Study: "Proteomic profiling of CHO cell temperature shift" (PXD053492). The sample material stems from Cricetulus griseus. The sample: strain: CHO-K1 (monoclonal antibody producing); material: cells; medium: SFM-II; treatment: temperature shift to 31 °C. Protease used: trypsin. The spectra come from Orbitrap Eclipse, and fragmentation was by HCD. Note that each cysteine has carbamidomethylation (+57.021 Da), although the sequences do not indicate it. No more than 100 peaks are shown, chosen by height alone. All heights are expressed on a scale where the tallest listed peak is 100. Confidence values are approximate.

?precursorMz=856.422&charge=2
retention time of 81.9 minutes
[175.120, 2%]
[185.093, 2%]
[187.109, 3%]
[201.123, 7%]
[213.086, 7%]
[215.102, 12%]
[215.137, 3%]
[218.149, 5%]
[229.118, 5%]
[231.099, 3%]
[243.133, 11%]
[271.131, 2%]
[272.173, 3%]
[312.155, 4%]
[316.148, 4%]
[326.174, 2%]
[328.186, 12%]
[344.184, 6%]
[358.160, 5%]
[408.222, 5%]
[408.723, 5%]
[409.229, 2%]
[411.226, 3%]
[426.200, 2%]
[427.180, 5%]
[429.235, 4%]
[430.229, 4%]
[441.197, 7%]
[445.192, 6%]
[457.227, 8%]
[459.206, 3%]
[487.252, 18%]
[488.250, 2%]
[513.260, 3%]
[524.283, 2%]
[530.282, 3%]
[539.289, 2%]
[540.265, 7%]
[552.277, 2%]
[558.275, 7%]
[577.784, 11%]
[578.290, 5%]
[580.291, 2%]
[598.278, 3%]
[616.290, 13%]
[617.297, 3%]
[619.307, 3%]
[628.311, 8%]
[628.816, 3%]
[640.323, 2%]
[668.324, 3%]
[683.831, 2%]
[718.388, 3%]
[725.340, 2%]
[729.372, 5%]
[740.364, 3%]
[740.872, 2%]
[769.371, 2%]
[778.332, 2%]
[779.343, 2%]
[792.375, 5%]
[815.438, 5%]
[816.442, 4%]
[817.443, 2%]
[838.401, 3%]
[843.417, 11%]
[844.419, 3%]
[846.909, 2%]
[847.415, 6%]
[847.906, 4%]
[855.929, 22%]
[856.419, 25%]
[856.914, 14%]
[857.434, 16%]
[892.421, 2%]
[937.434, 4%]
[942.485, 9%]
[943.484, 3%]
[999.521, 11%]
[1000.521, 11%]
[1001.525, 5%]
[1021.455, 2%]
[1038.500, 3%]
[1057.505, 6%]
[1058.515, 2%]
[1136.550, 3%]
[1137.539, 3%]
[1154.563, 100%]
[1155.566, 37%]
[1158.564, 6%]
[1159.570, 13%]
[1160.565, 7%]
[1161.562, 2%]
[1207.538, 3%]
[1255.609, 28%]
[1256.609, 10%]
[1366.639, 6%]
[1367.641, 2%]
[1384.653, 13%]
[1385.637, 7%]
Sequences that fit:
- VDIETPDVNIEGPDAK	99%
PTMs: none
Chemical formula: C73H118N18O29
Share of listed intensity explained: 70%
Backbone bonds with an ion: 12 of 15
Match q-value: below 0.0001
From protein: Neuroblast differentiation-associated protein AHNAK isoform X20 (Ahnak, A0A9J7GVT0)
Stretches of unproven order: V1-D2, P13-D14, A15-K16
Annotated peaks: 218.149 (y2), 430.229 (y4), 487.252 (y5), 616.290 (y6), 729.372 (y7), 843.417 (y8), 942.485 (y9), 1057.505 (y10), 1154.563 (y11), 577.784 (y11++), 1255.609 (y12), 628.311 (y12++), 1384.653 (y13), 215.102 (b2), 328.186 (b3), 457.227 (b4), 558.275 (b5), 201.123 (y2-NH3), 316.148 (y3-NH3), 598.278 (y6-H2O), 1136.550 (y11-H2O), 1137.539 (y11-NH3), 619.307 (y12-H2O++), 1366.639 (y13-H2O), 683.831 (y13-H2O++), 740.364 (y14-H2O++), 540.265 (b5-H2O), 187.109 (a2), 429.235 (a4), 530.282 (a5), 847.415 (precursor-H2O++), 847.906 (precursor-NH3++), 856.419 (precursor++), 213.086 (int PD), 215.137 (int IE-CO), 229.118 (int DI), 243.133 (int IE), 312.155 (int PDV), 358.160 (int DIE), 426.200 (int PDVN), 459.206 (int DIET), 668.324 (int PDVNIE), 488.250 (y5 isotope), 578.290 (y11++ isotope), 617.297 (y6 isotope), 628.816 (y12++ isotope), 740.872 (y14-H2O++ isotope), 844.419 (y8 isotope), 856.914 (precursor++ isotope), 943.484 (y9 isotope), 1058.515 (y10 isotope), 1155.566 (y11 isotope), 1256.609 (y12 isotope), 1367.641 (y13-H2O isotope)